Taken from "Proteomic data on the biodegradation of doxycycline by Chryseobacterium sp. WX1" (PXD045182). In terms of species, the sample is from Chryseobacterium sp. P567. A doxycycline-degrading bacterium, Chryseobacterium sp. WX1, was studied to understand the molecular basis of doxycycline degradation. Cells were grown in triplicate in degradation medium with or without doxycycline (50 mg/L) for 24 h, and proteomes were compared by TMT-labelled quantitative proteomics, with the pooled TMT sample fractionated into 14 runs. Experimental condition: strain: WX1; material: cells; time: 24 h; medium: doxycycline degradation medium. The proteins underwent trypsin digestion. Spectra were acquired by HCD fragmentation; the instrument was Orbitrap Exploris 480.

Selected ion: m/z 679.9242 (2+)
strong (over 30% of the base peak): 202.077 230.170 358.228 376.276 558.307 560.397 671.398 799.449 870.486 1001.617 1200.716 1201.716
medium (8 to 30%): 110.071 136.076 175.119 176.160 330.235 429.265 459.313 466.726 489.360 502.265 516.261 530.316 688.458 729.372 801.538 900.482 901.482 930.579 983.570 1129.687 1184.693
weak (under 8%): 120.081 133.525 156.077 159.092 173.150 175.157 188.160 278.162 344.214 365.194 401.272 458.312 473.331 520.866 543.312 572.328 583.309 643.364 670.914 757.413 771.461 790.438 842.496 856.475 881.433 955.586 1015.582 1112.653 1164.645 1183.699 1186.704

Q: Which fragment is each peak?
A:
tag ion 230.170
a1 330.235
b1 358.228
y1 376.276
y5^2 401.272
b2 429.265
y2 489.360
a3 530.316
b3 558.307
y3 560.397
parent-H2O^2 670.914
y4 688.458
b5 799.449
y5 801.538
a6 842.496
b6 870.486
y6 930.579
b7 983.570
y7 1001.617

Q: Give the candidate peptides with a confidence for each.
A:
1. (tmt)-QAELQALK(tmt) (confident)

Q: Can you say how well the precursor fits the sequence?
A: Compared with the calculated m/z (679.9240), the error amounts to +0.3 ppm.

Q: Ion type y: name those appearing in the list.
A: y1, y2, y3, y4, y5, y6 and y7.

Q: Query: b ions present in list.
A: b1, b2, b3, b5, b6 and b7.